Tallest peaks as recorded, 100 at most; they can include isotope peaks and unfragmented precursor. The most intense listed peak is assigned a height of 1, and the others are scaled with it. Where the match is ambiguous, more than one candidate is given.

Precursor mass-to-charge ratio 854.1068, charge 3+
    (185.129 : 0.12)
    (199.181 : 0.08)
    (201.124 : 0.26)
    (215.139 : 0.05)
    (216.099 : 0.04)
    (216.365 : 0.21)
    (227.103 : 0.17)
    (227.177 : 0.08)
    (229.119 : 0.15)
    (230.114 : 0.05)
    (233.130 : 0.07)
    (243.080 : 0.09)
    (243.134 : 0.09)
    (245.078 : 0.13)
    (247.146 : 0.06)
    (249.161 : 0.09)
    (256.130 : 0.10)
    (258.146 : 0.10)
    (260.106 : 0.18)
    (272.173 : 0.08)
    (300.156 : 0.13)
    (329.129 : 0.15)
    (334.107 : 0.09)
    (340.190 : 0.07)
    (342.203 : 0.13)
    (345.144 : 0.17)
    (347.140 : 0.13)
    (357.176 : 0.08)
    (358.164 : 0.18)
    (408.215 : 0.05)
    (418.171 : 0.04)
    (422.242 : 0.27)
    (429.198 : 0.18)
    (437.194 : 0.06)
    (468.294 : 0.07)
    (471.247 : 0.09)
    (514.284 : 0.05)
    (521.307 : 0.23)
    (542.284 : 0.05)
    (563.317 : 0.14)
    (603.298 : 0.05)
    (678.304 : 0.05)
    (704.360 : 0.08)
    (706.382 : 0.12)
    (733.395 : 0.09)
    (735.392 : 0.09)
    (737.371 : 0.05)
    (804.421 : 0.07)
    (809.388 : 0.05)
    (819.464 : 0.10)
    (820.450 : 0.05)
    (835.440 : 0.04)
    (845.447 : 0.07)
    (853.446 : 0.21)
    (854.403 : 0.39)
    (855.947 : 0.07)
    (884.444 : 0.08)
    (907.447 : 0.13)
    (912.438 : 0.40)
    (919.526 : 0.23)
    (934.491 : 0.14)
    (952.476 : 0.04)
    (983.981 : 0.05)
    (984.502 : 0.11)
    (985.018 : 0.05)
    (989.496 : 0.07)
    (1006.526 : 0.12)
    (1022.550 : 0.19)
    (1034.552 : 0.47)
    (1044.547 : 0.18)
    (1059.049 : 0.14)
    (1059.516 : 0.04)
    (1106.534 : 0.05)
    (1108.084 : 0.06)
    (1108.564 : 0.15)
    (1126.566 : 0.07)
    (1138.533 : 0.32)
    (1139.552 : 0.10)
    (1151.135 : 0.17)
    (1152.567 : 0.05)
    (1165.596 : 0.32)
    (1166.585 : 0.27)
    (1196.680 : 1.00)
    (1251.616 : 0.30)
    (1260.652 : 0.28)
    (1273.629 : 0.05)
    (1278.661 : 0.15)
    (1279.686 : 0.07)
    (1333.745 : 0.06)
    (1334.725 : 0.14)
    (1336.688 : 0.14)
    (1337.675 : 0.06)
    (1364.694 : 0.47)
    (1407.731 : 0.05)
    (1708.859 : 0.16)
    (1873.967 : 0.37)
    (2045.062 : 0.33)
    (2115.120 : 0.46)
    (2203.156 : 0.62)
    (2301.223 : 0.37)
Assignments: 272.173 = y_2 +PR, 468.294 = y_4 +PV, 1196.680 = y_11, 1333.745 = y_12 +H, 855.947 = y_15(2+) +FTE, 1873.967 = y_16 +Y, 1022.550 = y_18(2+) +GI, 2115.120 = y_19 +A, 2301.223 = y_21 +SV, 260.106 = b_2 +VC(cam), 347.140 = b_3 +S, 985.018 = y_17-H2O(2+), 329.129 = b_3-H2O, 258.146 = int. SVA
Top hit: VC(cam)SVAGIYFTEHPGQVSIFPVPR (secure, 99%)
Error: +1.6 ppm
Matched intensity: 22%
Cleavages seen: 10 of 22
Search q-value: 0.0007
Protein: Si:ch211-210b2.2 (si:ch211-210b2.2, X1WER5)
Position in protein: 171-193
Species: Danio rerio
Neutral mass: 2559.299 Da
Residues the ladder does not order: V1-C2, G6-I7, F9-E11, P13-F19, P20-V21, P22-R23

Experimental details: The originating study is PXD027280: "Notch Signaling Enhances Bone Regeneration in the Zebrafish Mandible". The sample material stems from Danio rerio. Experimental condition: material: regenerating mandible tissue. Protease: trypsin. Mass spectrometer used: Q Exactive HF. These are deconvoluted peaks, so an ion of higher charge, the precursor included, can appear at its 1+ m/z.